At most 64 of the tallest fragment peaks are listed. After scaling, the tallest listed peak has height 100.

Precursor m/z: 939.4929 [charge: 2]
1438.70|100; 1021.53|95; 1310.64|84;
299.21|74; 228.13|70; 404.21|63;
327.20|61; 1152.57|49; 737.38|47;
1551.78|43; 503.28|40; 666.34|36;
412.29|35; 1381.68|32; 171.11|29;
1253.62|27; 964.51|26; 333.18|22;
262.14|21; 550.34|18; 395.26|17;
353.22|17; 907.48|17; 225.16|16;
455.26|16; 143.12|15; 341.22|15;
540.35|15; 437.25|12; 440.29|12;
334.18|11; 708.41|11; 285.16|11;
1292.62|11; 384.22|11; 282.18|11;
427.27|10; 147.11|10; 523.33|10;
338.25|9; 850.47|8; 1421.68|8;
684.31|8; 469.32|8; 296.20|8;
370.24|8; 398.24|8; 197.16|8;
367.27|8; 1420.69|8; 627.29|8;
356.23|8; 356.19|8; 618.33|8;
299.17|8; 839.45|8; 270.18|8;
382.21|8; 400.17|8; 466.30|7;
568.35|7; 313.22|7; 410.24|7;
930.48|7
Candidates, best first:
1) GLGVLGAGTMGGGIAYVAADK	high
Modified residues: none
Calculated monoisotopic mass: 1876.9717 Da
Intensity explained: 82%
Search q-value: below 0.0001
Taxon: Bdellovibrio bacteriovorus
Order not shown by the fragments: G1-L2
Explained peaks:
143.12	a2
147.11	y1
171.11	b2
228.13	b3
262.14	y2
270.18	LGV internal
285.16	GGGI internal
299.17	LGAG internal
299.21	a4
327.20	b4
333.18	y3
334.18	AYV internal
341.22	VLGA internal
404.21	y4
412.29	a5
440.29	b5
503.28	y5
540.35	a7
550.34	b7-H2O
568.35	b7
666.34	y6
708.41	b9-H2O
737.38	y7
839.45	b10-H2O
850.47	y8
907.48	y9
930.48	precursor-H2O++
964.51	y10
1021.53	y11
1152.57	y12
1253.62	y13
1292.62	y14-H2O
1310.64	y14
1381.68	y15
1420.69	y16-H2O
1421.68	y16-NH3
1438.70	y16
1551.78	y17

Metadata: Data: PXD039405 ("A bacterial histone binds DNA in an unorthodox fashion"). Cleaved with trypsin. Fragmentation type: HCD.